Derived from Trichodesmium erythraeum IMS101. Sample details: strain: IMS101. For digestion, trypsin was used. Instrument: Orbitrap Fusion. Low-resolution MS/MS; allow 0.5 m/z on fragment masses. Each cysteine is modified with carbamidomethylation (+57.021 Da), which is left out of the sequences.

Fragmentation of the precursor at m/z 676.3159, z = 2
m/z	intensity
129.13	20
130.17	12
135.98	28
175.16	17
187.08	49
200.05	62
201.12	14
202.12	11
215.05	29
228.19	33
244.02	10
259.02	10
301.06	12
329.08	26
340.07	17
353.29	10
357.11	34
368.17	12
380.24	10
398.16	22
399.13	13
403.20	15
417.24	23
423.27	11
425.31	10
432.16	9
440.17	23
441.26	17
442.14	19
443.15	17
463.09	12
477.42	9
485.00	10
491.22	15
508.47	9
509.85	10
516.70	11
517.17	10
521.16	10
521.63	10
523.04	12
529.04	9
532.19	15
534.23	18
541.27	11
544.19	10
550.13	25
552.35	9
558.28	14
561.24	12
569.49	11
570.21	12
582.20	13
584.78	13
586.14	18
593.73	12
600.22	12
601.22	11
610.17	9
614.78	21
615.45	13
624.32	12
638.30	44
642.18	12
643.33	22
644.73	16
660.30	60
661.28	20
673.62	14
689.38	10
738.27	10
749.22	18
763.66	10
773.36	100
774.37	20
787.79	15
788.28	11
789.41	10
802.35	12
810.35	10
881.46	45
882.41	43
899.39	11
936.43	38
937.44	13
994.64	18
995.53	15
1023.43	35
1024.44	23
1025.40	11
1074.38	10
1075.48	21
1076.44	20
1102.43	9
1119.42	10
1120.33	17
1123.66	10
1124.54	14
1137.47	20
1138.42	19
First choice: DVNSYLQENNR, 99%
PTMs: none
Molecular formula: C55H86N18O22
Calculated mass: 1350.6164 Da
Error: +0.6 ppm
Intensity explained: 31%
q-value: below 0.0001
Protein match: Uncharacterized protein (Tery_0869, Q117Q0)
Location: 605-615
Taxon: Trichodesmium erythraeum
Precursor neutral mass: 1350.617 Da
Residues whose order the peaks leave open: D1-V2
Labelled peaks:
- imm. Y, 135.98
- y1, 175.16
- a2, 187.08
- b2, 215.05
- a3, 301.06
- b3, 329.08
- b4-H2O, 398.16
- y3, 403.20
- y4, 532.19
- b5-H2O, 561.24
- y5, 660.30
- y5 M+1, 661.28
- y6, 773.36
- y6 M+1, 774.37
- b7-H2O, 802.35
- y7, 936.43
- y7 M+1, 937.44
- y8, 1023.43
- y8 M+1, 1024.44
- y9, 1137.47